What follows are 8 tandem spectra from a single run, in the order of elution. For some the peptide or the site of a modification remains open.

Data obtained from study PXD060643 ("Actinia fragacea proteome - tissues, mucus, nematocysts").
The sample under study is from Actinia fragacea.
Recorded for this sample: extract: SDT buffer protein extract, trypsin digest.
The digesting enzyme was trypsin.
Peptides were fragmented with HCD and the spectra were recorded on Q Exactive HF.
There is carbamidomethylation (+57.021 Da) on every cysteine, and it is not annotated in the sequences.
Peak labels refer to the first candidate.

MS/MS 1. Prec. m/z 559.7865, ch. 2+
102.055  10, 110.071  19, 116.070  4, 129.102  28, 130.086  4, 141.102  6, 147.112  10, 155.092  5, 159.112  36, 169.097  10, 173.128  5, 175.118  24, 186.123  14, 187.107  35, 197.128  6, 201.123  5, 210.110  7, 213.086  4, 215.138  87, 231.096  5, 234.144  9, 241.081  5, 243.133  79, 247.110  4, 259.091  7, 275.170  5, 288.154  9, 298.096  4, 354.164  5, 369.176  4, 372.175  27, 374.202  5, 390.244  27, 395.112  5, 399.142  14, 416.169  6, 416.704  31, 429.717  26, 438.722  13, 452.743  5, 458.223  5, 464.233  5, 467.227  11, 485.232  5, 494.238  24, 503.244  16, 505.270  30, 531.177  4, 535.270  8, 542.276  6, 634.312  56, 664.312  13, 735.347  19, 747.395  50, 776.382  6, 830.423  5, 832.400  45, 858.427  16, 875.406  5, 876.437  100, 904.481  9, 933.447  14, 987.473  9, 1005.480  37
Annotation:
175.118 y1
390.244 y3
505.270 y4
634.312 y5
747.395 y6
374.202 y6 2+
876.437 y7
438.722 y7 2+
1005.480 y8
503.244 y8 2+
243.133 b2
372.175 b3
858.427 y7-H2O
429.717 y7-H2O 2+
987.473 y8-H2O
494.238 y8-H2O 2+
354.164 b3-H2O
215.138 a2
231.096 int. EE-CO
241.081 int. EE-H2O
259.091 int. EE
102.055 Imm-E
Top hit: LEELEDSKR (very strong, 98%)
Theoretical neutral mass: 1117.5615 Da
From protein: Myosin heavy chain, striated muscle-like isoform X1 (LOC116299520, A0A6P8IE54)
Location: 1373-1381
Residues whose order the peaks leave open: S7-K8

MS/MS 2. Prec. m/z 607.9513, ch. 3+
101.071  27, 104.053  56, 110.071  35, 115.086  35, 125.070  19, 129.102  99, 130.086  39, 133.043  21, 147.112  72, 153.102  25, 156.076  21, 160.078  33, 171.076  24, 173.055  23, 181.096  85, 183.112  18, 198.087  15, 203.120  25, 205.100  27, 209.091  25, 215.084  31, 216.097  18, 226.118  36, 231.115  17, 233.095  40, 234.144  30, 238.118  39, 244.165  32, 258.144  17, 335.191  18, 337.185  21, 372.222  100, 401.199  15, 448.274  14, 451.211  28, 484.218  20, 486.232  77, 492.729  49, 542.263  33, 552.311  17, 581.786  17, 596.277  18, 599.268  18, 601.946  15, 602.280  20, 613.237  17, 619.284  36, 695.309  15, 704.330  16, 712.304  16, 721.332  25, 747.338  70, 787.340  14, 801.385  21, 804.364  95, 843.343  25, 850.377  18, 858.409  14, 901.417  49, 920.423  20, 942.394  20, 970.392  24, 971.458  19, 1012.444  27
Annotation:
147.112 y1
234.144 y2
335.191 y3
448.274 y4
920.423 y8
581.786 y10 2+
747.338 y13 2+
216.097 b2
129.102 y1-H2O
130.086 y1-NH3
695.309 y12-NH3 2+
198.087 b2-H2O
101.071 a1
601.946 parent-H2O 3+
602.280 parent-NH3 3+
486.232 int. KDNQ
Top hit: QSISEDNKDNQDLTSK (very strong, 98%)
Theoretical neutral mass: 1820.8388 Da
From protein: Ankyrin repeat domain-containing protein 36B-like (LOC116300812, A0A6P8IFX8)
Location: 160-175
Residues whose order the peaks leave open: Q1-S2, S4-D6, N7-K8, D9-D12

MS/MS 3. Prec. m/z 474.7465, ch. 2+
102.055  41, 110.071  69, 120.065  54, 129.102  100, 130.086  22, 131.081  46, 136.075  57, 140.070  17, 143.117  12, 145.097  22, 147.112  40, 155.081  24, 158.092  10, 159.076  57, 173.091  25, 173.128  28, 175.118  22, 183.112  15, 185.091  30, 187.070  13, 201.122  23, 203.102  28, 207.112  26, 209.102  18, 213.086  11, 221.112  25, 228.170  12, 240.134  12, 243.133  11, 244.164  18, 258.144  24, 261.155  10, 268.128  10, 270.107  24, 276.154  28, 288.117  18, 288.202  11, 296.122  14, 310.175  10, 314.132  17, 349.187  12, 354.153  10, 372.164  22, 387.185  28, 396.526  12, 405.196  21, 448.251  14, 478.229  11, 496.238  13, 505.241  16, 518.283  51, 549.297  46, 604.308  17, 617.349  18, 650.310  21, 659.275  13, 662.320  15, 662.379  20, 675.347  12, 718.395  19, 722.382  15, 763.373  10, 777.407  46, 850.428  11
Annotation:
147.112 y1
276.154 y2
405.196 y3
518.283 y4
617.349 y5
718.395 y6
129.102 y1-H2O
130.086 y1-NH3
258.144 y2-H2O
387.185 y3-H2O
213.086 b2-H2O
314.132 b3-H2O
102.055 a1
203.102 a2
Top hit: ETTVIEEK (very strong, 98%)
Theoretical neutral mass: 947.4811 Da
From protein: Trichohyalin-like isoform X1 (LOC116302387, A0A6P8IMB6)
Location: 2538-2545
Residues whose order the peaks leave open: E1-T2

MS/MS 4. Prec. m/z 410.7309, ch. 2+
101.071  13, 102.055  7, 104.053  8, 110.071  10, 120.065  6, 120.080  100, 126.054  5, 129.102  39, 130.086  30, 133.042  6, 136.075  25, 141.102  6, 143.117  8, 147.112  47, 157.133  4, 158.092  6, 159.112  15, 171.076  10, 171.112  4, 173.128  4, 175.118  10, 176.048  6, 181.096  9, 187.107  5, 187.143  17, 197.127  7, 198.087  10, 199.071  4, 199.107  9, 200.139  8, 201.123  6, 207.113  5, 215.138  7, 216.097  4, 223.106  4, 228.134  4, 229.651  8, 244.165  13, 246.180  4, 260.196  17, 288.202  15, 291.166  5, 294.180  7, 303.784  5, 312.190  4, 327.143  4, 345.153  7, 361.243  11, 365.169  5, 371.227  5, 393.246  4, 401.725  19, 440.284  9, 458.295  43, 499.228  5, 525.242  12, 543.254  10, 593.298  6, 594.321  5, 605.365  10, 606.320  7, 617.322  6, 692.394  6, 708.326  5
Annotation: none made
Top hit: not identified

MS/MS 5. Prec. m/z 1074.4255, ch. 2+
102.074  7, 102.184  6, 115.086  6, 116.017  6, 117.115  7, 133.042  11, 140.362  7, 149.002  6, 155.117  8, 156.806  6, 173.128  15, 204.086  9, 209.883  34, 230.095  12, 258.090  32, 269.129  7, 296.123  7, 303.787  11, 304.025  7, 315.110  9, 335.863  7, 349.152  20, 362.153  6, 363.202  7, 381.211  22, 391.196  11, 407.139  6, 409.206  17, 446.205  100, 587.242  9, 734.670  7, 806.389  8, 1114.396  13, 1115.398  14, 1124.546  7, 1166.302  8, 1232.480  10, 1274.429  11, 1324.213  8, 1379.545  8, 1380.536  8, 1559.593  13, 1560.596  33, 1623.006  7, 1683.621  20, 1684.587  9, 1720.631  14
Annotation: none made
Top hit: no confident match

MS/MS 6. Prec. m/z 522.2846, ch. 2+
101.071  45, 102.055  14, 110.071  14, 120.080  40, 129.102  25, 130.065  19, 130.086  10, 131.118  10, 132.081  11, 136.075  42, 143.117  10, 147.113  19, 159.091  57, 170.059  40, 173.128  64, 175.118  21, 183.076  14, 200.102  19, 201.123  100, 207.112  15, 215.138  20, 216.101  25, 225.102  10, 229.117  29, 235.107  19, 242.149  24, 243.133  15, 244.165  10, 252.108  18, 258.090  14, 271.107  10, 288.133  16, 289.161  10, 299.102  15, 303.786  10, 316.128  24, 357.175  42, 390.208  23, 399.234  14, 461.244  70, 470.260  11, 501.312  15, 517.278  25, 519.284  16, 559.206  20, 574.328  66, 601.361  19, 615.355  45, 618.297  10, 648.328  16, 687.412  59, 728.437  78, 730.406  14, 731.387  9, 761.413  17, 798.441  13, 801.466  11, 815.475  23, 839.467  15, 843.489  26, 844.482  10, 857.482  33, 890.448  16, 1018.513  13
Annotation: none made
Top hit: none found

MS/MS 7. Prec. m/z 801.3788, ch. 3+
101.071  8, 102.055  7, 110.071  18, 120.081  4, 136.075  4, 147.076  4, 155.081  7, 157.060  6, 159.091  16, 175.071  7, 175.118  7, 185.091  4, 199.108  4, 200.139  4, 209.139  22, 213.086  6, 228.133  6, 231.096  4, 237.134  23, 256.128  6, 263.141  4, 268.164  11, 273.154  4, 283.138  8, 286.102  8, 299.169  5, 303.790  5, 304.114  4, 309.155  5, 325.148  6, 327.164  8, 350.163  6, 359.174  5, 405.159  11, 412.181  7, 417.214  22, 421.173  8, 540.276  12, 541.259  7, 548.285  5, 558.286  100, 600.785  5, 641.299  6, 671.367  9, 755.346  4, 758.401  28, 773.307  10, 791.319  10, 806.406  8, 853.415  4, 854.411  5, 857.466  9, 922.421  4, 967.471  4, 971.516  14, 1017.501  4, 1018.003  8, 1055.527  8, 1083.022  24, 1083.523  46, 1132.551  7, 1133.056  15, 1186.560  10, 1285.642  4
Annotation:
558.286 y5
671.367 y6
758.401 y7
857.466 y8
971.516 y9
1285.642 y11
806.406 y14 2+
175.071 b2
304.114 b3
405.159 b4
791.319 b8
540.276 y5-H2O
541.259 y5-NH3
157.060 b2-H2O
286.102 b3-H2O
773.307 b8-H2O
147.076 a2
155.081 int. PG
199.108 int. TP
213.086 int. ET-H2O
231.096 int. ET
256.128 int. PTG
268.164 int. IPG
283.138 int. PGQ
309.155 int. PTQ-H2O
327.164 int. PTQ
412.181 int. PGQE
641.299 int. PTQWQ
755.346 int. PTQWQN
101.071 Imm-Q
102.055 Imm-E
159.091 Imm-W
Top hit: SSETPTGMPTQWQNVSIPGQEK (strong, 90%)
Theoretical neutral mass: 2401.1220 Da
From protein: Tight junction protein ZO-1-like isoform X1 (LOC116307187, A0A6P8J083)
Location: 1650-1671
Residues whose order the peaks leave open: P5-M8, P9-Q11, W12-Q13, P18-K22

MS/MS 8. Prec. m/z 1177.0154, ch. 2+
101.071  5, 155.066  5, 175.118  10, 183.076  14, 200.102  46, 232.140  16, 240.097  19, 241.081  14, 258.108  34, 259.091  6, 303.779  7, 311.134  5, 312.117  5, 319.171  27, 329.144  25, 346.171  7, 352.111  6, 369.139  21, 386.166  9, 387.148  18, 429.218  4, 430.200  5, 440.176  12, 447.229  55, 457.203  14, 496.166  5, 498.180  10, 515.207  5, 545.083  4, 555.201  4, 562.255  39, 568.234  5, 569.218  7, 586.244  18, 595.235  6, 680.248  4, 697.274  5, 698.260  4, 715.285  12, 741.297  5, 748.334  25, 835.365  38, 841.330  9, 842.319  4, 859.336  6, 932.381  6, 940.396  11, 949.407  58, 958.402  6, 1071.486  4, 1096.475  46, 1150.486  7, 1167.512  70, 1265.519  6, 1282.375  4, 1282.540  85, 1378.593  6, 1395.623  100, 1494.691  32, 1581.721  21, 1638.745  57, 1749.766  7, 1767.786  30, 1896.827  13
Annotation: none made
Top hit: no peptide assigned